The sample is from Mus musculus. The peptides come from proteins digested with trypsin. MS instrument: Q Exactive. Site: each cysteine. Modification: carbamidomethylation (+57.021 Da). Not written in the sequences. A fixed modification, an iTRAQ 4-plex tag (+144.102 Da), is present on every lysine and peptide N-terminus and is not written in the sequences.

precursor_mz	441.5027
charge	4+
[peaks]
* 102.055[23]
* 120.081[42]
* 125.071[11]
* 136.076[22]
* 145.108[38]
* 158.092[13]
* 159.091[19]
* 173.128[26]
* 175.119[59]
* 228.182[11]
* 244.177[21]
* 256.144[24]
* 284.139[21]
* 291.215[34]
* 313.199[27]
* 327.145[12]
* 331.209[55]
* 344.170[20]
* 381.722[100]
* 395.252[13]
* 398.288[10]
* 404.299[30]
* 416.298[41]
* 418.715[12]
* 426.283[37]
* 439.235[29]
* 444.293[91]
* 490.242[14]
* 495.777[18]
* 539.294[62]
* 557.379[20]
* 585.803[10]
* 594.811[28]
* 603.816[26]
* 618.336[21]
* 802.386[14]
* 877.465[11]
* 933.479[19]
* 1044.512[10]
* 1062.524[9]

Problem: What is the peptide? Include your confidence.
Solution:
1. VSILESLDKWER	firm, 99%

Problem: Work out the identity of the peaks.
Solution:
175.119  y1
490.242  y3
381.722  y4++
877.465  y5
439.235  y5++
495.777  y6++
539.294  y7++
603.816  y8++
244.177  b1
331.209  b2
444.293  b3
557.379  b4
158.092  y1-NH3
594.811  y8-H2O++
313.199  b2-H2O
426.283  b3-H2O
416.298  a3
102.055  immonium E
159.091  immonium W
145.108  cleaved tag

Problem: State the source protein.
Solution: cAMP-dependent protein kinase type I-alpha regulatory subunit (Prkar1a, Q9DBC7), residues 253 to 264.